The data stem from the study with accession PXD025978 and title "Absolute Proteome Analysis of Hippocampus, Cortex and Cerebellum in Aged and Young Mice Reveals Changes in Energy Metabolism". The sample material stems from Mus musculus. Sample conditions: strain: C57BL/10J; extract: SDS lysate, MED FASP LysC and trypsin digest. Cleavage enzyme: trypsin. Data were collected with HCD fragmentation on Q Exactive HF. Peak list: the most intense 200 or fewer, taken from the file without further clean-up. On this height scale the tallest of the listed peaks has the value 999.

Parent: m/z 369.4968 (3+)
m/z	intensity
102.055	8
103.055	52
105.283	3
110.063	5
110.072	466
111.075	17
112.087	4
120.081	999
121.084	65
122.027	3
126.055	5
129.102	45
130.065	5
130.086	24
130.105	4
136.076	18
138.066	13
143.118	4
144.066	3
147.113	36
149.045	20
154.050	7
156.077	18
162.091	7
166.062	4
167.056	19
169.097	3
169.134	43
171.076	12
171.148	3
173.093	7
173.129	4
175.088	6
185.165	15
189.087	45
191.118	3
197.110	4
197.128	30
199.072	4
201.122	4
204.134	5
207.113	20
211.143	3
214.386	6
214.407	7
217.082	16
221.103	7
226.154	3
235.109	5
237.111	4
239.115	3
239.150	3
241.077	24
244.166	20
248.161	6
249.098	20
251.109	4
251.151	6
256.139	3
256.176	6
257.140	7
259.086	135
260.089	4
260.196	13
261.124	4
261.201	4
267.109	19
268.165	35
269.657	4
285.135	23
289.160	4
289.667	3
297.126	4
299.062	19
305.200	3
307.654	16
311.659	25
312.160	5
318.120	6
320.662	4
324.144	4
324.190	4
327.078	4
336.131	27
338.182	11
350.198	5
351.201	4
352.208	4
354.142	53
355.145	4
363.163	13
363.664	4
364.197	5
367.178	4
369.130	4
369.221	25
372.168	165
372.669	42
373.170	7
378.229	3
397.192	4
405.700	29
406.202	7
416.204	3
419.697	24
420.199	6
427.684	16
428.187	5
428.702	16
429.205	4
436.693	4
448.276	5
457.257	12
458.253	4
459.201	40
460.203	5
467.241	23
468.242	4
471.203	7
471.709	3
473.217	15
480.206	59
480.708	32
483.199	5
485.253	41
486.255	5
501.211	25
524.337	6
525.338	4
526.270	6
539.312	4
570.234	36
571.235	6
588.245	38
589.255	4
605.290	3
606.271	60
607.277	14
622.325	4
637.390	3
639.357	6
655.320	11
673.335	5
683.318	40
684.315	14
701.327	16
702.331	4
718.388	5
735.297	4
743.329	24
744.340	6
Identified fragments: 122.03 y1, 259.09 y2, 372.17 y3, 459.20 y4, 606.27 y5, 743.33 y6, 436.69 y7 2+, 480.21 y8 2+, 235.11 b2, 501.21 b4, 251.11 b4 2+, 241.08 y2-H2O, 221.10 y4-H2O 2+, 363.16 y6-H2O 2+, 427.68 y7-H2O 2+, 471.20 y8-H2O 2+, 483.20 b4-H2O, 207.11 a2, 473.22 a4, 173.13 internal SI-CO, 189.09 internal SE-CO, 199.07 internal SE-H2O, 201.12 internal SI, 217.08 internal SE, 239.12 internal EH-CO, 249.10 internal EH-H2O, 251.15 internal IH, 257.14 internal HF-CO, 267.11 internal EH, 285.14 internal HF, 336.13 internal SEH-H2O, 338.18 internal SIH, 354.14 internal SEH, 485.25 internal HFSI, 102.06 imm(E), 110.07 imm(H), 120.08 imm(F), 111.08 imm(H) isotope, 121.08 imm(F) isotope, 260.09 y2 isotope, 355.15 internal SEH isotope, 363.66 y6-H2O 2+ isotope, 373.17 y3 isotope, 428.19 y7-H2O 2+ isotope, 460.20 y4 isotope, 471.71 y8-H2O 2+ isotope, 480.71 y8 2+ isotope, 486.26 internal HFSI isotope, 607.28 y5 isotope, 744.34 y6 isotope
Call: FSEHFSIHC
Confidence: firm
Other contenders: n/a
Modified residues: none
Calculated mass: 1105.4651 Da
Error: +3.1 ppm
Backbone bonds with an ion: 8 of 8
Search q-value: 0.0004
Protein's organism: Mus musculus
Specificity: one end was not made by the enzyme